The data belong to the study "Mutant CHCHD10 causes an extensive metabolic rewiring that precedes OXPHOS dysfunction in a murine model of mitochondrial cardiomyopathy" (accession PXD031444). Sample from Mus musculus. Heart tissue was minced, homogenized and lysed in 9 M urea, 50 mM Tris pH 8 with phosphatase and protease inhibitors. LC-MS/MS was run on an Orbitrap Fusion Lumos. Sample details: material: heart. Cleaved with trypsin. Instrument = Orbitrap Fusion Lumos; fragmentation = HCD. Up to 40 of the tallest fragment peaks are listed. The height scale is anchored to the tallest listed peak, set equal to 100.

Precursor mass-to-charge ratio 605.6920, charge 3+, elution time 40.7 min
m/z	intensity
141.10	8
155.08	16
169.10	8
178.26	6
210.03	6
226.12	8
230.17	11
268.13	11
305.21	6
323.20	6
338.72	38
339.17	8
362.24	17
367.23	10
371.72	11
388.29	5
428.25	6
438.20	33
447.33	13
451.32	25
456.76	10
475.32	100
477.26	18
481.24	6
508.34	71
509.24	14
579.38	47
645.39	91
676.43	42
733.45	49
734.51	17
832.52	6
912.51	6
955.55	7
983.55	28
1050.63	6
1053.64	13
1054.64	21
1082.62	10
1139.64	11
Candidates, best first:
1) (tmtpro)-GLP(ox)GPP(ox)GAVGPAGK(tmtpro) (70%)
Labelled peaks: 475.32 -> b_2, 645.39 -> b_4, 508.34 -> y_2, 733.45 -> y_5, 579.38 -> y_3, 676.43 -> y_4, 338.72 -> y_4 2+, 438.20 -> int P(ox)GPP(ox)G, 983.55 -> b_8, 451.32 -> y_1, 362.24 -> b_1, 155.08 -> int GP, 509.24 -> int P(ox)GPP(ox)GA, 447.33 -> a_2, 268.13 -> int P(ox)GP, 1139.64 -> b_10, 367.23 -> y_5 2+, 1082.62 -> b_9, 141.10 -> int PA-CO, 169.10 -> int PA, 339.17 -> int PP(ox)GA, 226.12 -> int GPA, 955.55 -> a_8, 305.21 -> cleaved tag, 912.51 -> b_7, 832.52 -> y_6